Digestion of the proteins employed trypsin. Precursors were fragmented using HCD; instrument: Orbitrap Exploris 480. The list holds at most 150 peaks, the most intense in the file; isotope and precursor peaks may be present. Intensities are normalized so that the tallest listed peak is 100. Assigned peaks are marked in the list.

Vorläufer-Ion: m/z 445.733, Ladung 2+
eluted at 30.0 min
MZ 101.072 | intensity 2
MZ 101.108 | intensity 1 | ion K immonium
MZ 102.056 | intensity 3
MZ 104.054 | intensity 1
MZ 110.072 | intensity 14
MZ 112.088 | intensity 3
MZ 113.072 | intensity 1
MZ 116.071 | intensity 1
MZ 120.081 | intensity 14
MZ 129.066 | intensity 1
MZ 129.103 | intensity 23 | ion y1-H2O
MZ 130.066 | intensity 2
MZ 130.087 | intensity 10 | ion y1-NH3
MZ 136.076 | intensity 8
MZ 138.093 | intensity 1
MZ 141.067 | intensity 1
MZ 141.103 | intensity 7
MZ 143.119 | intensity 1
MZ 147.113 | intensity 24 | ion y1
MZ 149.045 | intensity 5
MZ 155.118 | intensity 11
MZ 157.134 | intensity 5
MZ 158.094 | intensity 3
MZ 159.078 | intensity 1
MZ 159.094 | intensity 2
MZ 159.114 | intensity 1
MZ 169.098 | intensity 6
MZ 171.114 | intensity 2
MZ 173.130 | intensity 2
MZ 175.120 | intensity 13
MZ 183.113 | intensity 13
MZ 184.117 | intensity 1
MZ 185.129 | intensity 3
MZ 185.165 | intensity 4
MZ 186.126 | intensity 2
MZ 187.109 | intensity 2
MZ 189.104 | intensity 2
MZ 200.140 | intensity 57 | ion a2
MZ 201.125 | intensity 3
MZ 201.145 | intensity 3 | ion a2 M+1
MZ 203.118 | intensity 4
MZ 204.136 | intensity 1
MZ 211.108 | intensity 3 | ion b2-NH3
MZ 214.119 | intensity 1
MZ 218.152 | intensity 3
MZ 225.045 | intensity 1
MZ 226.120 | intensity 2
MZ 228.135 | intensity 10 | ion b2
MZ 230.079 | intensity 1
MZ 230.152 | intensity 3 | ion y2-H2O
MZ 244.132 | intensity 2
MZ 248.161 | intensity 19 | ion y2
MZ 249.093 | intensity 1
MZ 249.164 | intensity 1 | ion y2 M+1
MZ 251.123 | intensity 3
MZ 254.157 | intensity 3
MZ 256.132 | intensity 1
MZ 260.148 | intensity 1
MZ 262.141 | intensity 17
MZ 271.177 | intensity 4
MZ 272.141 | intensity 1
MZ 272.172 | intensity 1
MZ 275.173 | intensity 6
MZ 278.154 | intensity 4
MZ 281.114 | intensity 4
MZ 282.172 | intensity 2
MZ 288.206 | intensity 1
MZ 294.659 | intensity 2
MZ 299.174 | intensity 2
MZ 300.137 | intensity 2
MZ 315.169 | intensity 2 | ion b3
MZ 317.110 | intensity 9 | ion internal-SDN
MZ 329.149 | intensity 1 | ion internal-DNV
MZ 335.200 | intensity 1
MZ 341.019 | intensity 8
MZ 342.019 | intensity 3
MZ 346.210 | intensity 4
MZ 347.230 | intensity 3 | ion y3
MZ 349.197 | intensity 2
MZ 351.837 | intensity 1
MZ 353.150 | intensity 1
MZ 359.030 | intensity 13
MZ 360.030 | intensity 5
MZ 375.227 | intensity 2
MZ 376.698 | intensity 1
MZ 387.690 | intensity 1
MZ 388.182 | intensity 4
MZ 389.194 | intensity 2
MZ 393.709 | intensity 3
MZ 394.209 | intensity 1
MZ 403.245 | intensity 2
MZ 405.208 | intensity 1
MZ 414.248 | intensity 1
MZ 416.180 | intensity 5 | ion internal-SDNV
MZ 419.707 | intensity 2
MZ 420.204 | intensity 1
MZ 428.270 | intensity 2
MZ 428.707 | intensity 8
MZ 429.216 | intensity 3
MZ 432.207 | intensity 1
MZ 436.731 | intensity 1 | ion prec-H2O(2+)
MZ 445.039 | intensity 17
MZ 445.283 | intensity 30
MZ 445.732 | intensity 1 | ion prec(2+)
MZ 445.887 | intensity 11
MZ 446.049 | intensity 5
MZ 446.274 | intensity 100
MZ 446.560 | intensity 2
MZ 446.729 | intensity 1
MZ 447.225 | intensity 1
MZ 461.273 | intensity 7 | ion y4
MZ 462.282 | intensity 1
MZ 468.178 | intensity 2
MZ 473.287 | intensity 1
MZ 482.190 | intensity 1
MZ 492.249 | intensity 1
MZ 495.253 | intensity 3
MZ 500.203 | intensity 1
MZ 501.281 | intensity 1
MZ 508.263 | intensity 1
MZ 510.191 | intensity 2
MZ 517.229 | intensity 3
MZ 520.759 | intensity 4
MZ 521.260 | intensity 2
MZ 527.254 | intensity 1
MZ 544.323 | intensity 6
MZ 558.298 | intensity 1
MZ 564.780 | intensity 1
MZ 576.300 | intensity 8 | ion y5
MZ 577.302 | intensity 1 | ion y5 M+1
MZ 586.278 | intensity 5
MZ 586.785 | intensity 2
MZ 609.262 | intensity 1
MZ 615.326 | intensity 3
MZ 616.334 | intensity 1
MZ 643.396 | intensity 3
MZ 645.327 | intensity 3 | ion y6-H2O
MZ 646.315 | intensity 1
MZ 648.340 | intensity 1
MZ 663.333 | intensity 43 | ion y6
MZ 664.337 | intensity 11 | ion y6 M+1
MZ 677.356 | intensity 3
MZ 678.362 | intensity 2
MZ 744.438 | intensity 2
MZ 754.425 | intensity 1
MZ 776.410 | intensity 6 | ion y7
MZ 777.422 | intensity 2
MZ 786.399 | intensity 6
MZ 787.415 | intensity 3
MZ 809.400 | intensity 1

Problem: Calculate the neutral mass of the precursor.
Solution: The m/z less the proton mass (1.00728), all multiplied by 2, is 889.451 Da.

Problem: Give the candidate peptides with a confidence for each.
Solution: NLSDNVTK
Certainty: 99%
Competing matches: none

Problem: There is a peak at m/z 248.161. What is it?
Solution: That's y2 at m/z 248.161, in other words the last 2 residues (TK), charge 1+.

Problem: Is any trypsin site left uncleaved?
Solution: None were missed.